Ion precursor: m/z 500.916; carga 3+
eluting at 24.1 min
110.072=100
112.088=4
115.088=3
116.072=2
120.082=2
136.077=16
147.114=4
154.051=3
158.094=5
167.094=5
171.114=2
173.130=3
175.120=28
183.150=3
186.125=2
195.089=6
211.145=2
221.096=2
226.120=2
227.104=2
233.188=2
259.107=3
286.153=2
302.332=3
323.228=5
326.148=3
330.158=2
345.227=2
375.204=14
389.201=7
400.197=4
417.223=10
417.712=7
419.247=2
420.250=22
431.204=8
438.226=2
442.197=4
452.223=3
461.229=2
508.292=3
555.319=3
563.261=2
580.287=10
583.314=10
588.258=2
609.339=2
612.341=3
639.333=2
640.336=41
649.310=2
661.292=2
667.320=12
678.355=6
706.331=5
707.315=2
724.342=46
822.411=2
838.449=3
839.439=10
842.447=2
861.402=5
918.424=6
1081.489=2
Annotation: 175.120 y1 +R, 417.223 y4 +GGQ, 580.287 y5 +Y, 667.320 y6 +S, 724.342 y7 +G, 861.402 y8 +H, 431.204 y8++, 918.424 y9 +G, 1081.489 y10 +Y, 583.314 b2 +[TMTpro]-DY, 640.336 b3 +G, 389.201 b4++ +H, 417.712 b5++ +G, 461.229 b6++ +S, 158.094 y1-NH3, 286.153 y2-NH3, 400.197 y4-NH3, 563.261 y5-NH3, 649.310 y6-H2O, 706.331 y7-H2O, 707.315 y7-NH3, 452.223 b6-H2O++, 555.319 a2, 612.341 a3, 167.094 int GH-CO, 195.089 int GH, 110.072 imm H, 112.088 imm R-NH3, 136.077 imm Y
Match: [TMTpro]-DYGHGSYGGQR, 99%
Calculated mass: 1499.7078 Da
Explained intensity: 73%
Observed mass: 1499.726 Da

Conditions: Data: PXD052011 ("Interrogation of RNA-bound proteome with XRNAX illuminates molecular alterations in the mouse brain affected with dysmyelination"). Organism: Mus musculus. Sample conditions: material: whole brain. Peptides were produced with trypsin as the protease. Instrument: Q Exactive HF-X; fragmentation: HCD.